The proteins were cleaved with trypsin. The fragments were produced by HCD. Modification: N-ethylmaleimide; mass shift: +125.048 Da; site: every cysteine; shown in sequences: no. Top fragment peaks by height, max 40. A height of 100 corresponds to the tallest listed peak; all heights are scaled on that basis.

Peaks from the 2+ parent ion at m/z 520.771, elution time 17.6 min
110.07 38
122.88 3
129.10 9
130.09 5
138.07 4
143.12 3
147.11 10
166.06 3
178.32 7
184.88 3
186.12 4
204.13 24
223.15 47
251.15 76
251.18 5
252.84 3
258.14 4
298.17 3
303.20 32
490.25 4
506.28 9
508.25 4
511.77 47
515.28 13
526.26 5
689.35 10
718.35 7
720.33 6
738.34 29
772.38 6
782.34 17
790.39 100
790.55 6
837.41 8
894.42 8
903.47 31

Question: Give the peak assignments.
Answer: 147.11 is y1, 204.13 is y2, 303.20 is y3, 515.28 is y5, 258.14 is y5²⁺, 689.35 is y7, 790.39 is y8, 903.47 is y9, 251.15 is b2, 526.26 is b5, 738.34 is b7, 837.41 is b8, 894.42 is b9, 129.10 is y1-H2O, 130.09 is y1-NH3, 186.12 is y2-H2O, 772.38 is y8-H2O, 508.25 is b5-H2O, 720.33 is b7-H2O, 223.15 is a2, 511.77 is prec-H2O²⁺, 110.07 is H immonium

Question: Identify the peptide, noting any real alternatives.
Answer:
* HLTSSPDVGK	almost certain, 99%

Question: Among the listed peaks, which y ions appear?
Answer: y1, y2, y3, y5, y7, y8 and y9.